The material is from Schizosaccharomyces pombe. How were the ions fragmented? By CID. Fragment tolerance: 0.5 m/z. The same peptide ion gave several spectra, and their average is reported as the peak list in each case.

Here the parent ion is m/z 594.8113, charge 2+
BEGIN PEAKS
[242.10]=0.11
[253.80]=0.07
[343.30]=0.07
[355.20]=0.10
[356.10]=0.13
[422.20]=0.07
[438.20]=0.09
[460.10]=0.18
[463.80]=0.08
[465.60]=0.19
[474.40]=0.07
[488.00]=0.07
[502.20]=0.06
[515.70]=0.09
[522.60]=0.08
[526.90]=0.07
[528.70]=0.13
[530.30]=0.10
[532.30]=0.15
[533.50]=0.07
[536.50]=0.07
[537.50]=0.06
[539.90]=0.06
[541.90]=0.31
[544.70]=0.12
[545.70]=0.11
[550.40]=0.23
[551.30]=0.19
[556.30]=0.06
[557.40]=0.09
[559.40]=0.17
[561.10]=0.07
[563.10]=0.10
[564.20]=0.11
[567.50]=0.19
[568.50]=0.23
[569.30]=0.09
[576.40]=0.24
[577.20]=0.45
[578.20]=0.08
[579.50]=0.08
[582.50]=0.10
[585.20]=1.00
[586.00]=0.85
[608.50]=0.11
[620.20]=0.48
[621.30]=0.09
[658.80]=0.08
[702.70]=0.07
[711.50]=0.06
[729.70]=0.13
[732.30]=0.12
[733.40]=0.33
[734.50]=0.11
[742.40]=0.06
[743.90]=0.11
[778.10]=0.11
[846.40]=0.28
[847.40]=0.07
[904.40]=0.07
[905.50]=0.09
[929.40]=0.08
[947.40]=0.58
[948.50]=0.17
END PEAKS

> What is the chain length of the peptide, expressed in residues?
Residues: 10.

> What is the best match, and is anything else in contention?
LQTLLC[Carbamidomethyl]GNNR (99%)

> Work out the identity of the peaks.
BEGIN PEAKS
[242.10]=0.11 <b2>
[253.80]=0.07 <unassigned>
[343.30]=0.07 <b3>
[355.20]=0.10 <unassigned>
[356.10]=0.13 <unassigned>
[422.20]=0.07 <unassigned>
[438.20]=0.09 <b4-H2O>
[460.10]=0.18 <y4>
[463.80]=0.08 <unassigned>
[465.60]=0.19 <unassigned>
[474.40]=0.07 <y8++>
[488.00]=0.07 <unassigned>
[502.20]=0.06 <unassigned>
[515.70]=0.09 <unassigned>
[522.60]=0.08 <unassigned>
[526.90]=0.07 <unassigned>
[528.70]=0.13 <unassigned>
[530.30]=0.10 <unassigned>
[532.30]=0.15 <unassigned>
[533.50]=0.07 <unassigned>
[536.50]=0.07 <unassigned>
[537.50]=0.06 <unassigned>
[539.90]=0.06 <unassigned>
[541.90]=0.31 <unassigned>
[544.70]=0.12 <unassigned>
[545.70]=0.11 <unassigned>
[550.40]=0.23 <unassigned>
[551.30]=0.19 <unassigned>
[556.30]=0.06 <unassigned>
[557.40]=0.09 <unassigned>
[559.40]=0.17 <unassigned>
[561.10]=0.07 <unassigned>
[563.10]=0.10 <unassigned>
[564.20]=0.11 <unassigned>
[567.50]=0.19 <unassigned>
[568.50]=0.23 <unassigned>
[569.30]=0.09 <unassigned>
[576.40]=0.24 <unassigned>
[577.20]=0.45 <unassigned>
[578.20]=0.08 <unassigned>
[579.50]=0.08 <unassigned>
[582.50]=0.10 <unassigned>
[585.20]=1.00 <unassigned>
[586.00]=0.85 <unassigned>
[608.50]=0.11 <unassigned>
[620.20]=0.48 <y5>
[621.30]=0.09 <y5 isotope>
[658.80]=0.08 <unassigned>
[702.70]=0.07 <unassigned>
[711.50]=0.06 <unassigned>
[729.70]=0.13 <unassigned>
[732.30]=0.12 <unassigned>
[733.40]=0.33 <y6>
[734.50]=0.11 <y6 isotope>
[742.40]=0.06 <unassigned>
[743.90]=0.11 <unassigned>
[778.10]=0.11 <unassigned>
[846.40]=0.28 <y7>
[847.40]=0.07 <y7 isotope>
[904.40]=0.07 <unassigned>
[905.50]=0.09 <unassigned>
[929.40]=0.08 <y8-H2O>
[947.40]=0.58 <y8>
[948.50]=0.17 <y8 isotope>
END PEAKS